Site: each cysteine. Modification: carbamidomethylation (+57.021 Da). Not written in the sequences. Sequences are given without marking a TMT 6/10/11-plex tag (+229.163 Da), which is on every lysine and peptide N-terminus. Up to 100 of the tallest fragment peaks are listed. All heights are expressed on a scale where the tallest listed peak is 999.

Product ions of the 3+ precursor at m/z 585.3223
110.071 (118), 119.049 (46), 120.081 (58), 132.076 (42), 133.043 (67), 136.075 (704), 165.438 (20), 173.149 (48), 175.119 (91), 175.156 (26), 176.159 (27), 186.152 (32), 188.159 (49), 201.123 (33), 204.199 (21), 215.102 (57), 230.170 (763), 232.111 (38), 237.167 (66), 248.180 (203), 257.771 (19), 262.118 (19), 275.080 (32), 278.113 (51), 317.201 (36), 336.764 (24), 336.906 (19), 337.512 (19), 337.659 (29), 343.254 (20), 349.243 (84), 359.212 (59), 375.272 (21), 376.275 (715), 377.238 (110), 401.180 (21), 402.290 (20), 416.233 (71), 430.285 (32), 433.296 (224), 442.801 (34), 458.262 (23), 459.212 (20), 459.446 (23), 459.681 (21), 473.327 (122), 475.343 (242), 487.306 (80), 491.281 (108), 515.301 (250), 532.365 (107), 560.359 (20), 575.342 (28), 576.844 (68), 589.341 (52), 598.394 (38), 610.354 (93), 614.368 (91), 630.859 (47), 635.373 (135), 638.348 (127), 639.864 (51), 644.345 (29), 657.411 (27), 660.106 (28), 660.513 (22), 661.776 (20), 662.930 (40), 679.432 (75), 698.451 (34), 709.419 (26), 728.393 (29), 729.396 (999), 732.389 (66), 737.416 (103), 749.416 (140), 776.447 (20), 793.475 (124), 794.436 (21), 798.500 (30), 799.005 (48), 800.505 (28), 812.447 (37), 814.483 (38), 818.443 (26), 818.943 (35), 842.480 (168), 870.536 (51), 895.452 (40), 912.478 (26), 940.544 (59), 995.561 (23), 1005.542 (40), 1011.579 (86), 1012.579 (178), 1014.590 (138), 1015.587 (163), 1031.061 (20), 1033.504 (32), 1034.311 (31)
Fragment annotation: 376.275 y1; 475.343 y2; 635.373 y3; 749.416 y4; 912.478 y5; 359.212 b1; 416.233 b2; 515.301 b3; 614.368 b4; 729.396 b5; 842.480 b6; 1005.542 b7; 732.389 y4-NH3; 895.452 y5-NH3; 487.306 a3; 814.483 a6; 215.102 internal VD; 275.080 internal NC; 278.113 internal YN; 133.043 immonium C(cam); 136.075 immonium Y; 230.170 tag ion
Sequence: EGVVDIYNCVK - firm
Modifications: only the fixed ones
Theoretical neutral mass: 1752.9486 Da
Error: -2.0 ppm
Measured neutral mass: 1752.945 Da

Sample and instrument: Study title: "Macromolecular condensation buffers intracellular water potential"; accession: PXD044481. The sample originates from Mus musculus. Lysis in urea, Lys-C/trypsin digestion, TMT10plex labelling, pooled, basic pH reverse-phase fractionation into 18 fractions, nanoLC-MS/MS on Q Exactive Plus, data-dependent acquisition. Sample conditions: material: primary lung fibroblasts; tmt channels: control, hypoosmotic, hyperosmotic, low temperature, high temperature (duplicates) mixed in one run. Enzyme: trypsin. Fragmentation mode: HCD.